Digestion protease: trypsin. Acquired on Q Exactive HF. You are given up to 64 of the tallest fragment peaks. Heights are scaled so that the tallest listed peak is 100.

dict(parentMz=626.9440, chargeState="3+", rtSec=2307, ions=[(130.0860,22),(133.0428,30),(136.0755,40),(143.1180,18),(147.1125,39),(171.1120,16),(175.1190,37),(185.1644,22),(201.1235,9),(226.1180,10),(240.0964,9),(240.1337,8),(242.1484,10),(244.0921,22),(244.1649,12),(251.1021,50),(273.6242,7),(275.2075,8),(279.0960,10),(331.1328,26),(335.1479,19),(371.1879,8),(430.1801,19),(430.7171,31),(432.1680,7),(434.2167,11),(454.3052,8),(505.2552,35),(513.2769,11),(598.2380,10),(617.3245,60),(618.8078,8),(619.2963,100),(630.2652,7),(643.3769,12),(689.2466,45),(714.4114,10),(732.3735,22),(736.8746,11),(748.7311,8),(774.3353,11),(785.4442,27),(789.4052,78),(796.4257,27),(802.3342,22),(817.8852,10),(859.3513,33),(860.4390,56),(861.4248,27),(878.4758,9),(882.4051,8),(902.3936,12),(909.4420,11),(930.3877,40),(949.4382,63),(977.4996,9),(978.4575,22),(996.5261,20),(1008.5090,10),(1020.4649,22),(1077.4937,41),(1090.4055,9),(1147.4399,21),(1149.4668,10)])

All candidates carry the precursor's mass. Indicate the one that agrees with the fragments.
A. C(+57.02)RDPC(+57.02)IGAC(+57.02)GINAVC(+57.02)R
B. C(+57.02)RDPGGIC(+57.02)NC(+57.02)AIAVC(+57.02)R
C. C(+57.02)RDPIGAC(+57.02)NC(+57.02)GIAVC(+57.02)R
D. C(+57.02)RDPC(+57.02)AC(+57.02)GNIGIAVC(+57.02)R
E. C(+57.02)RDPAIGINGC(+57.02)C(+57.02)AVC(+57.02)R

Choice A (C(+57.02)RDPC(+57.02)IGAC(+57.02)GINAVC(+57.02)R). Looking at matched b and y ions, we get 18 for A, 5 for B, 7 for C, 6 for D and 5 for E.

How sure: 99%
Peak labels: y(1)+ 175.1190; y(2)+ 335.1479; y(3)+ 434.2167; y(4)+ 505.2552; y(5)+ 619.2963; y(6)+ 732.3735; y(7)+ 789.4052; y(8)+ 949.4382; y(9)+ 1020.4649; y(10)+ 1077.4937; b(3)+ 432.1680; b(5)+ 689.2466; b(6)+ 802.3342; b(7)+ 859.3513; b(7)++ 430.1801; b(8)+ 930.3877; b(9)+ 1090.4055; b(10)+ 1147.4399; a(1)+ 133.0428; a(6)+ 774.3353; a(8)+ 902.3936; int. IG-CO 143.1180; int. IG 171.1120; int. IGA 242.1484